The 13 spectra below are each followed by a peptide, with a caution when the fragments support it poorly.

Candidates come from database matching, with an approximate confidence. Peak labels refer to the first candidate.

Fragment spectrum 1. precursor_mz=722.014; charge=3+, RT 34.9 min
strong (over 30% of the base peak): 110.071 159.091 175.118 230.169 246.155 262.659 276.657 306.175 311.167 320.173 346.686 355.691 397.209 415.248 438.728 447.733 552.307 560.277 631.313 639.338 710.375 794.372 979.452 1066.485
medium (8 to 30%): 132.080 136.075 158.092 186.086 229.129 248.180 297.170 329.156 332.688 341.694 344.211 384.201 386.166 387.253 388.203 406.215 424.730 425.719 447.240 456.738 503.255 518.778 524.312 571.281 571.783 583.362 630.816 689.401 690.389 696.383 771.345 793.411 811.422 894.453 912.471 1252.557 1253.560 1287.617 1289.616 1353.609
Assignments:
175.118: y1
246.155: y2
503.255: y5
560.277: y6
631.313: y7
794.372: y8
979.452: y10
1066.485: y11
1252.557: y12
1353.609: y13
344.211: b1
415.248: b2
552.307: b3
276.657: b3^2
639.338: b4
320.173: b4^2
710.375: b5
355.691: b5^2
811.422: b6
406.215: b6^2
912.471: b7
456.738: b7^2
158.092: y1-NH3
229.129: y2-NH3
311.167: b4-H2O^2
346.686: b5-H2O^2
793.411: b6-H2O
397.209: b6-H2O^2
894.453: b7-H2O
447.733: b7-H2O^2
387.253: a2
524.312: a3
186.086: int. GQ
110.071: immonium H
136.075: immonium Y
159.091: immonium W
230.169: tag ion
1253.560: y12+i
Best match: (+229.16)-NAHSATTWSGQYAGGAEAR (75%)

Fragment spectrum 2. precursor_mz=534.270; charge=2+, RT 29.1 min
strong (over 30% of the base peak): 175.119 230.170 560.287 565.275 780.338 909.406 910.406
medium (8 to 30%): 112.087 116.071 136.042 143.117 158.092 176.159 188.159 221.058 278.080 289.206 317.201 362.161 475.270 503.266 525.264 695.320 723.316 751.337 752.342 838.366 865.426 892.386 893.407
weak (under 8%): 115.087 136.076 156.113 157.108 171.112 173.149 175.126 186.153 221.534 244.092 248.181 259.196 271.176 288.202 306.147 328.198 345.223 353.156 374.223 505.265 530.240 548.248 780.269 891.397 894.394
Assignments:
175.119: y1
288.202: y2
345.223: y3
565.275: y5
751.337: y7
317.201: b1
374.223: b2
503.266: b3
560.287: b4
723.316: b5
780.338: b6
157.108: y1-H2O
158.092: y1-NH3
271.176: y2-NH3
328.198: y3-NH3
548.248: y5-NH3
289.206: a1
475.270: a3
695.320: a5
752.342: a6
525.264: p-H2O^2
143.117: int. GI-CO
171.112: int. GI
221.058: int. GM(+31.99)
244.092: int. GEG
278.080: int. GM(+31.99)G
112.087: immonium R-NH3
230.170: tag ion
Best match: (+229.16)-SGEGM(+31.99)GIR (90%)
Mods: a TMT 6/10/11-plex tag on the N-terminus and dioxidation on M5

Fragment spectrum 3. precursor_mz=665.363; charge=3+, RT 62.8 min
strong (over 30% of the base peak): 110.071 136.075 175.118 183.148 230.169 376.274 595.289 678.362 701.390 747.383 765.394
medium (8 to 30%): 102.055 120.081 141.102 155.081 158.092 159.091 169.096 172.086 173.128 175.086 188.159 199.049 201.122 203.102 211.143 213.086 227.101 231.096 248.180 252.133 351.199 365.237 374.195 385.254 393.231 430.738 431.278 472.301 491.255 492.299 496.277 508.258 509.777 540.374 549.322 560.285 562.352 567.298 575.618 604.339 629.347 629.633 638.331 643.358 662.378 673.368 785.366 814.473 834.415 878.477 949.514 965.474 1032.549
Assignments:
175.118: y1
491.255: y4
604.339: y5
701.390: y6
351.199: y6^2
814.473: y7
393.231: b1
492.299: b2
549.322: b3
678.362: b4
765.394: b5
878.477: b6
949.514: b7
158.092: y1-NH3
747.383: b5-H2O
1032.549: b8-H2O
365.237: a1
102.055: immonium E
136.075: immonium Y
230.169: tag ion
Best match: (+229.16)-YVGESLATELPISTQR isolated at M+1 (99%)
Mods: a TMT 6/10/11-plex tag on the N-terminus

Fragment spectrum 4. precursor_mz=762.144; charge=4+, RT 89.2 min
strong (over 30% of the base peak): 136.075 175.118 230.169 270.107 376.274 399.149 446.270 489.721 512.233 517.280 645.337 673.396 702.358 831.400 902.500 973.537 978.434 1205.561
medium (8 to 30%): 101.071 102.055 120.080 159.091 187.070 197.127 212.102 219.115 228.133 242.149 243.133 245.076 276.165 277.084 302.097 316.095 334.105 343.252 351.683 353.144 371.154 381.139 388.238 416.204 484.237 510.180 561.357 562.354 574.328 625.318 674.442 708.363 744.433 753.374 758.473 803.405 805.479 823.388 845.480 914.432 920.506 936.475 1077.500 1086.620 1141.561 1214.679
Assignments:
175.118: y1
276.165: y2
446.270: y4
574.328: y5
673.396: y6
744.433: y7
845.480: y8
902.500: y9
973.537: y10
1086.620: y11
1214.679: y12
388.238: b2
517.280: b3
645.337: b4
702.358: b5
831.400: b6
978.434: b7
1077.500: b8
1205.561: b9
914.432: b7-CH4SO
1141.561: b9-CH4SO
803.405: a6
187.070: int. GE
228.133: int. VQ
242.149: int. LQ
243.133: int. EI
245.076: int. DE
270.107: int. PGD
277.084: int. EM(+15.99)
302.097: int. GDE
316.095: int. GEM(+15.99)-H2O
334.105: int. GEM(+15.99)
399.149: int. PGDE
512.233: int. PGDEI
625.318: int. PGDEIL
101.071: immonium Q
102.055: immonium E
230.169: tag ion
Best match: (+229.16)-GTEQGEM(+15.99)VQPGDEILQLAGTAVQGLTR isolated at M+2 (99%)
Mods: a TMT 6/10/11-plex tag on the N-terminus and oxidation on M7

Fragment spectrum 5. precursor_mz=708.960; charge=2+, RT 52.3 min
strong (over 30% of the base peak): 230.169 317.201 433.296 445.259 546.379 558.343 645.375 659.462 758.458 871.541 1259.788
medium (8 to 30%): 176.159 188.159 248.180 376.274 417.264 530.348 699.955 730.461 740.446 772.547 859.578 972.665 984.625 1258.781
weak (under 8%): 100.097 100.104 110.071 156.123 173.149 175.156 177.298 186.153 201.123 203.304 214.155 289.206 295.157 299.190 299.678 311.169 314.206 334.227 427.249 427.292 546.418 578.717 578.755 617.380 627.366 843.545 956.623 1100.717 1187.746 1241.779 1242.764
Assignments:
376.274: y1
433.296: y2
546.379: y3
659.462: y4
772.547: y5
859.578: y6
972.665: y7
1100.717: y8
317.201: b1
445.259: b2
558.343: b3
645.375: b4
758.458: b5
871.541: b6
984.625: b7
427.249: b2-H2O
627.366: b4-H2O
740.446: b5-H2O
289.206: a1
417.264: a2
530.348: a3
617.380: a4
730.461: a5
843.545: a6
699.955: p-H2O^2
201.123: int. IS
314.206: int. ISL
427.292: int. ISLL
230.169: tag ion
Best match: (+229.16)-SQISLLIGK(+229.16) (99%)
Mods: a TMT 6/10/11-plex tag on the N-terminus and a TMT 6/10/11-plex tag on K9
Specificity: one end was not made by the enzyme

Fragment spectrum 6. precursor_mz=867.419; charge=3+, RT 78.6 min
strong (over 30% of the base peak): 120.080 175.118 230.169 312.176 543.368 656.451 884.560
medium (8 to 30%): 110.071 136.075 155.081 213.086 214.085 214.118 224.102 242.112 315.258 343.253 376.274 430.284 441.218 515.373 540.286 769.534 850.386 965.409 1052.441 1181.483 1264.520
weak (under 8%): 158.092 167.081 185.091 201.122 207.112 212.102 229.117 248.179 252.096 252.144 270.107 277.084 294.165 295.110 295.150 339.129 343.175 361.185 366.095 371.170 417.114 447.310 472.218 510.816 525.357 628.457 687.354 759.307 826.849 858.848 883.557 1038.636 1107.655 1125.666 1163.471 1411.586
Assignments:
175.118: y1
312.176: y2
441.218: y3
540.286: y4
687.354: y5
850.386: y6
965.409: y7
1052.441: y8
1181.483: y9
858.848: y14^2
343.253: b1
430.284: b2
543.368: b3
656.451: b4
769.534: b5
884.560: b6
1038.636: b8
1125.666: b9
158.092: y1-NH3
294.165: y2-H2O
295.150: y2-NH3
1163.471: y9-H2O
1264.520: y10-CH4SO
1411.586: y11-CH4SO
826.849: y14-CH4SO^2
525.357: b3-H2O
1107.655: b9-H2O
315.258: a1
515.373: a3
628.457: a4
155.081: int. PG
185.091: int. DP-CO
201.122: int. SL
213.086: int. DP
224.102: int. PGS-H2O
229.117: int. LD
242.112: int. PGS
270.107: int. DPG
277.084: int. M(+15.99)E
295.110: int. FM(+15.99)
366.095: int. SDM(+31.99)
110.071: immonium H
120.080: immonium F
230.169: tag ion
Best match: (+229.16)-ISLLLDPGSFM(+15.99)ESDM(+31.99)FVEHR (90%)
Mods: a TMT 6/10/11-plex tag on the N-terminus, oxidation on M11 and dioxidation on M15

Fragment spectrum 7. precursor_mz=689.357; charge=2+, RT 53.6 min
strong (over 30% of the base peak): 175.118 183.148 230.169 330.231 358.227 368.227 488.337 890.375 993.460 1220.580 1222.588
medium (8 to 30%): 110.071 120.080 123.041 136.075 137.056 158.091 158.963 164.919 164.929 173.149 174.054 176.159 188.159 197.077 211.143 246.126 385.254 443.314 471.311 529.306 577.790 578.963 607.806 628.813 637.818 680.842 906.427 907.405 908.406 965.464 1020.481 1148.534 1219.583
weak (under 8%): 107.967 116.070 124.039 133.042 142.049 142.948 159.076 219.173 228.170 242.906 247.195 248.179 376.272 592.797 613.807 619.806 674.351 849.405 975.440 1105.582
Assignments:
175.118: y1
385.254: y3
529.306: y5
907.405: y7
1020.481: y8
358.227: b1
471.311: b2
849.405: b4
906.427: b5
993.460: b6
158.091: y1-NH3
368.227: y3-NH3
890.375: y7-NH3
330.231: a1
443.314: a2
965.464: a6
680.842: p-NH3^2
183.148: int. PI-CO
211.143: int. PI
133.042: immonium C(cam)
230.169: tag ion
908.406: y7+i
Best match: (+229.16)-QIW(+31.99)C(+57.02)GSPIR (90%)
Mods: a TMT 6/10/11-plex tag on the N-terminus, dioxidation on W3 and carbamidomethylation on C4

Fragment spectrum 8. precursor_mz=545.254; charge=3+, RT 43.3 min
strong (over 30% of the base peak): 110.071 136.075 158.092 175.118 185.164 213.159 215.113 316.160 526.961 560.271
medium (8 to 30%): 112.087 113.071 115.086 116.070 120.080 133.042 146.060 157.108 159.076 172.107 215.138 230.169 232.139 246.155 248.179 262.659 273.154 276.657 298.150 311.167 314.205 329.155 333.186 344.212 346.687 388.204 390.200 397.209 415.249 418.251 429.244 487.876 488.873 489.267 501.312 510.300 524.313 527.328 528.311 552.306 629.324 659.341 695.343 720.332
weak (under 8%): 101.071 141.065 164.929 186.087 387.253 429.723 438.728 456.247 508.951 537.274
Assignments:
175.118: y1
232.139: y2
537.274: y5
695.343: y7
390.200: b1
489.267: b2
720.332: b4
157.108: y1-H2O
158.092: y1-NH3
215.113: y2-NH3
112.087: immonium R-NH3
120.080: immonium F
133.042: immonium C(cam)
230.169: tag ion
Best match: (+229.16)-C(+57.02)VAC(+57.02)AM(+15.99)GTFSAGR isolated at M+1 (99%)
Mods: a TMT 6/10/11-plex tag on the N-terminus, carbamidomethylation on C1, carbamidomethylation on C4 and oxidation on M6

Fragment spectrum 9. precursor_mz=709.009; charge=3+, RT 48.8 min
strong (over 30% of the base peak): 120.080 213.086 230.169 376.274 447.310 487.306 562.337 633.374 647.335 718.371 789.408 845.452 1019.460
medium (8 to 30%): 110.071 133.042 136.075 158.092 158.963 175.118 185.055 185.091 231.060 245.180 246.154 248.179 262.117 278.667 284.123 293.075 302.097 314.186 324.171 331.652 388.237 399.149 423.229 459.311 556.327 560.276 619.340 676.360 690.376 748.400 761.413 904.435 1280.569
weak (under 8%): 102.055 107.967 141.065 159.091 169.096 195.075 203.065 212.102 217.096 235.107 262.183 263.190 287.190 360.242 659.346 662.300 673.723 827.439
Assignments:
376.274: y1
447.310: y2
562.337: y3
633.374: y4
748.400: y5
845.452: y6
423.229: y6^2
287.190: b1
388.237: b2
487.306: b3
647.335: b4
718.371: b5
789.408: b6
904.435: b7
1019.460: b8
1280.569: b10
827.439: y6-H2O
360.242: a2
459.311: a3
619.340: a4
690.376: a5
761.413: a6
185.091: int. PD-CO
203.065: int. N(+0.98)D-CO
212.102: int. NP
213.086: int. PD
231.060: int. N(+0.98)D
262.117: int. FN
284.123: int. PDA
302.097: int. AN(+0.98)D
399.149: int. PDAD
120.080: immonium F
133.042: immonium C(cam)
230.169: tag ion
Best match: (+229.16)-GTVC(+57.02)AAN(+0.98)DFNPDADAK(+229.16) (99%)
Mods: a TMT 6/10/11-plex tag on the N-terminus, carbamidomethylation on C4, deamidation on N7 and a TMT 6/10/11-plex tag on K16

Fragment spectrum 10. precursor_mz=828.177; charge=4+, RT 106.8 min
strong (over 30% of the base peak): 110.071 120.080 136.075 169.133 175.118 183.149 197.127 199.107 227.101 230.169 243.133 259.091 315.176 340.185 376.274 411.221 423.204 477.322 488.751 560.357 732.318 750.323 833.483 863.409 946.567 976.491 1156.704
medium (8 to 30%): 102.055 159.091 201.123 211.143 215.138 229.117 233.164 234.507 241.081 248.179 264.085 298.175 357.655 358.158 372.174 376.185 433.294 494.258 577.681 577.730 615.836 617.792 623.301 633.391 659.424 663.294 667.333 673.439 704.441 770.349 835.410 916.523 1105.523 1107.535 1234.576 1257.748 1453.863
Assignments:
376.274: y1
477.322: y2
615.836: y8^2
663.294: b4
750.323: b5
863.409: b6
976.491: b7
1234.576: b9
560.357: y3-CH4SO
673.439: y4-CH4SO
916.523: y6-CH4SO
732.318: b5-H2O
835.410: a6
358.158: int. EEV
372.174: int. LEE
376.185: int. EVF
102.055: immonium E
110.071: immonium H
120.080: immonium F
230.169: tag ion
Best match: (+229.16)-EGC(+57.02)SSLLEEVFLDLEQHLNELM(+15.99)TK(+229.16) isolated at M+1 (85%)
Mods: a TMT 6/10/11-plex tag on the N-terminus, carbamidomethylation on C3, oxidation on M22 and a TMT 6/10/11-plex tag on K24

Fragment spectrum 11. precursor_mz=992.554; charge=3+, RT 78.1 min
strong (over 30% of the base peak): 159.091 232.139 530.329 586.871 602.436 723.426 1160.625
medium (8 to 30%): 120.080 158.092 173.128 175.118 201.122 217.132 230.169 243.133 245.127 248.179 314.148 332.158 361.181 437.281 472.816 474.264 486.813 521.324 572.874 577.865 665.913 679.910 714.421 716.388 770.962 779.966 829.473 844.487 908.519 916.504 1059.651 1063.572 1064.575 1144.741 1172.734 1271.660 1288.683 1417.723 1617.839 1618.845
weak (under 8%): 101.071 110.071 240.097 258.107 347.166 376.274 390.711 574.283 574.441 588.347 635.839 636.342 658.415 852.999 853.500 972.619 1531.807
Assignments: nothing assigned
Best match: no confident match

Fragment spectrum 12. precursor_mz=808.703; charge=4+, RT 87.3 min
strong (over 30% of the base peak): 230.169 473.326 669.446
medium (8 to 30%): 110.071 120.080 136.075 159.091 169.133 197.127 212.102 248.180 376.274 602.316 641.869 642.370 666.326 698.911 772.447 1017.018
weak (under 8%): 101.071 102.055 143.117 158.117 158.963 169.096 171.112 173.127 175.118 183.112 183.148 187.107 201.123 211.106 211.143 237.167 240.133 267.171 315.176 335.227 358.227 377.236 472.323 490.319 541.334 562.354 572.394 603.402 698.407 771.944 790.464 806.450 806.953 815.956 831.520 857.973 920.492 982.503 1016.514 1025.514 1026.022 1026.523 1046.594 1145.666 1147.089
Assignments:
376.274: y1
473.326: y2
237.167: y2^2
572.394: y3
669.446: y4
335.227: y4^2
377.236: b1
490.319: b2
603.402: b3
831.520: b5
1046.594: b7
1145.666: b8
641.869: b9^2
698.407: b10^2
771.944: b11^2
806.450: b12-H2O^2
806.953: b12-NH3^2
1016.514: b16-H2O^2
1017.018: b16-NH3^2
143.117: int. GI-CO
169.133: int. PV-CO
171.112: int. GI
173.127: int. TV-CO
183.112: int. TV-H2O
183.148: int. IP-CO
197.127: int. PV
201.123: int. TV
211.143: int. IP
102.055: immonium E
110.071: immonium H
120.080: immonium F
230.169: tag ion
642.370: b9^2+i
698.911: b10^2+i
772.447: b11^2+i
Best match: (+229.16)-FILLDNTVHLFSM(+15.99)EGSIEVGIPVPK(+229.16) isolated at M+2 (99%)
Mods: a TMT 6/10/11-plex tag on the N-terminus, oxidation on M13 and a TMT 6/10/11-plex tag on K25

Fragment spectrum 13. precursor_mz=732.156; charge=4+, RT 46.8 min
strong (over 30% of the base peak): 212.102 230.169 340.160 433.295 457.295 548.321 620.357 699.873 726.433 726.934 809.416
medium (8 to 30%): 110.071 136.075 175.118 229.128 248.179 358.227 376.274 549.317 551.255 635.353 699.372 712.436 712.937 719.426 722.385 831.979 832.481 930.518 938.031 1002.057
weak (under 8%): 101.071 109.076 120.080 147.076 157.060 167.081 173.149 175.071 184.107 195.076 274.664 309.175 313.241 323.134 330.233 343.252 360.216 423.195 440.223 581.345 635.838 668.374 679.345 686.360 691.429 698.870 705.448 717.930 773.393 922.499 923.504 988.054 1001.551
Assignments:
376.274: y1
433.295: y2
548.321: y3
274.664: y3^2
635.353: y4
722.385: y5
809.416: y6
922.499: y7
358.227: b1
457.295: b2
620.357: b3
726.433: b8^2
831.979: b10^2
1001.551: b13^2
309.175: y4-H2O^2
679.345: y11-H2O^2
330.233: a1
147.076: int. SS-CO
157.060: int. SS-H2O
175.071: int. SS
184.107: int. PN-CO
212.102: int. PN
340.160: int. PNQ
423.195: int. PNPN
551.255: int. PNPNQ
719.426: int. PTYK(+229.16)
930.518: int. PTYK(+229.16)PN
101.071: immonium Q
136.075: immonium Y
230.169: tag ion
726.934: b8^2+i
832.481: b10^2+i
923.504: y7+i
1002.057: b13^2+i
Best match: (+229.16)-QVYIPTYK(+229.16)PNPNQISSSN(+0.98)GK(+229.16) isolated at M+2 (80%)

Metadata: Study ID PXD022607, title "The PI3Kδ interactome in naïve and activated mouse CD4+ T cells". Source organism: Mus musculus. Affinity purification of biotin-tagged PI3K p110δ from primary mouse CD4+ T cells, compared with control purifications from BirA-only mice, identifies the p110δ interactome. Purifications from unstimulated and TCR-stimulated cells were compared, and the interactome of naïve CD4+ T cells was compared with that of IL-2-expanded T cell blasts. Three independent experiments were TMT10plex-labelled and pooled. Experimental condition: material: CD4+ T cell blasts; extract: streptavidin affinity purification; mixed: p110δ-AviTag vs control pull-down, unstimulated vs TCR-stimulated. The peptides result from digestion with trypsin. MS2 spectra: HCD, acquired on Q Exactive Plus.